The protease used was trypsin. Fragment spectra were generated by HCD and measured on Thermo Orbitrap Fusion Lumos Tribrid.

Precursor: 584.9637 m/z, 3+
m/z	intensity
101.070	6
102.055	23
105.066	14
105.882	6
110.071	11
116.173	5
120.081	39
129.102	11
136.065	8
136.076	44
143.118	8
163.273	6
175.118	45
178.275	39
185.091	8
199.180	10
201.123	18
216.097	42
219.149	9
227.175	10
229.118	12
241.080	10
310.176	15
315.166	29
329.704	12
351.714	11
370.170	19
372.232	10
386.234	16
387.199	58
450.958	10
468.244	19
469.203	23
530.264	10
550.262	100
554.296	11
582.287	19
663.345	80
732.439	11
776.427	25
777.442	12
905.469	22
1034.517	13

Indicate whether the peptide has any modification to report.
Negative.

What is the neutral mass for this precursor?
1751.869 Da, the result of (m/z minus 1.00728) times 3.

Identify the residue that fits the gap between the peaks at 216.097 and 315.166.
The spacing comes out at 99.069. That corresponds to valine (V), residue mass 99.068.

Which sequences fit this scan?
SQVVFSAEELIYPDR - 99%

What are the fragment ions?
y4 550.262 | y5 663.345 | y3 387.199 | y1 175.118 | imm(Y) 136.076 | b2 216.097 | imm(F) 120.081 | b3 315.166 | y6 776.427 | imm(E) 102.055 | y7 905.469 | y3-NH3 370.170 | y8 1034.517 | internal-LI 227.175 | internal-LI-CO 199.180 | imm(Q) 101.070